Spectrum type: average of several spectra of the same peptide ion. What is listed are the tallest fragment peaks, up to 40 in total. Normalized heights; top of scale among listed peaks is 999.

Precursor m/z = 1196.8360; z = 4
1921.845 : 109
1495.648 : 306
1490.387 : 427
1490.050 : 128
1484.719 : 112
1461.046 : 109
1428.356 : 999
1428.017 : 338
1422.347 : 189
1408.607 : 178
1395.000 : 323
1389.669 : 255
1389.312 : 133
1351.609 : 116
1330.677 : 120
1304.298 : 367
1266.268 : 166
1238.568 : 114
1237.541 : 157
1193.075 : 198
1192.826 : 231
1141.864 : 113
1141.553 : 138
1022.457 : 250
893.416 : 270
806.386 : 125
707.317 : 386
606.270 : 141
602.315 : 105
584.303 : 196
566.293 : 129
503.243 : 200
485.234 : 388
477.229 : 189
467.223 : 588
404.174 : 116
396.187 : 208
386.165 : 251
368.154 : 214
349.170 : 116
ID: SGTASVVC(cam)LLNNFYPREAKVQWKVDNALQSGNSQESVTEQDSK [90%]
Intensity explained: 65%
Cleavages seen: 16 of 42
Order taken from the database: S1-A4, C8-L10, N11-D25, N26-Q29, G31-N32, S33-Q34, D41-K43
Assigned peaks: y37^3 iso1 at 1428.356, y39^3 iso1 at 1490.387, b6-18 at 485.234, y6 at 707.317, y37^3 at 1428.017, y36^3 at 1395.000, y14 at 1495.648, y8 at 893.416, b5-18 at 386.165, y9 at 1022.457, b6 at 503.243, b7-18 at 584.303, y4 at 477.229, y13 at 1408.607, y33^3 at 1266.268, y11 at 1237.541, y5 at 606.270, y39^3 at 1490.050, y7 at 806.386, b5 at 404.174, y3 at 349.170, y18 at 1921.845, y38^3 at 1461.046, b7 at 602.315

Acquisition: The method of fragmentation was HCD.